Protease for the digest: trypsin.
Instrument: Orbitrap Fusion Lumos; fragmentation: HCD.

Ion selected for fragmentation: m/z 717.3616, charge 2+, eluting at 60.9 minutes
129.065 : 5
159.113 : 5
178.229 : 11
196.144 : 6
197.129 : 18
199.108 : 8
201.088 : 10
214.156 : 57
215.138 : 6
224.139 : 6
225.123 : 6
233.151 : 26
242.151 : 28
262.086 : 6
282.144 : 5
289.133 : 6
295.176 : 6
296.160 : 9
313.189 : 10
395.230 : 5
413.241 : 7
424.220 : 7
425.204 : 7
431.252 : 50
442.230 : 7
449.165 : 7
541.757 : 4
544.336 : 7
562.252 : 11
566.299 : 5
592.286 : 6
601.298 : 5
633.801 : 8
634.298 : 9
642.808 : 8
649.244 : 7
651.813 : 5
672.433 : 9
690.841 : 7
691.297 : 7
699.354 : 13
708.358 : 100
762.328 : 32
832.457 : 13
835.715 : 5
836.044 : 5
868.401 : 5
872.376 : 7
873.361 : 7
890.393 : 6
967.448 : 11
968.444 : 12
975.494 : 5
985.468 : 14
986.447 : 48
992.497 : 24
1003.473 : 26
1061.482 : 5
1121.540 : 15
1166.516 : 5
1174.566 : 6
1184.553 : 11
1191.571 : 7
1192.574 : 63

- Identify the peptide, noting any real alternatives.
  QIAEC[Carbamidomethyl]C[Carbamidomethyl]KLPTTL
Est. probability: 99%
Competing matches: none

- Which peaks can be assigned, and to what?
  199.108 → internal-PT
201.088 → internal-AE
214.156 → a2
215.138 → y2-H2O
224.139 → b2-H2O
225.123 → b2-NH3
233.151 → y2
242.151 → b2
289.133 → internal-C[Carbamidomethyl]K
295.176 → b3-H2O
296.160 → b3-NH3
313.189 → b3
413.241 → y4-H2O
424.220 → b4-H2O
425.204 → b4-NH3
431.252 → y4
442.230 → b4
449.165 → internal-C[Carbamidomethyl]C[Carbamidomethyl]K
541.757 → b9-H2O(2+)
544.336 → y5
562.252 → internal-C[Carbamidomethyl]C[Carbamidomethyl]KL
592.286 → b10-H2O(2+)
601.298 → b10(2+)
642.808 → b11-H2O(2+)
651.813 → b11(2+)
672.433 → y6
708.358 → parent-H2O(2+)
832.457 → y7
872.376 → b7-H2O
873.361 → b7-NH3
890.393 → b7
985.468 → b8-H2O
986.447 → b8-NH3
992.497 → y8
1003.473 → b8
1121.540 → y9
1174.566 → y10-H2O
1184.553 → b10-NH3
1192.574 → y10

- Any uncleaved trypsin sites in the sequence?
  It contains 1, located after K7.

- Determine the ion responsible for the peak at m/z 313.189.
  Ion: b3. m/z: 313.189. Corresponds to the first 3 residues (QIA), charge 1+.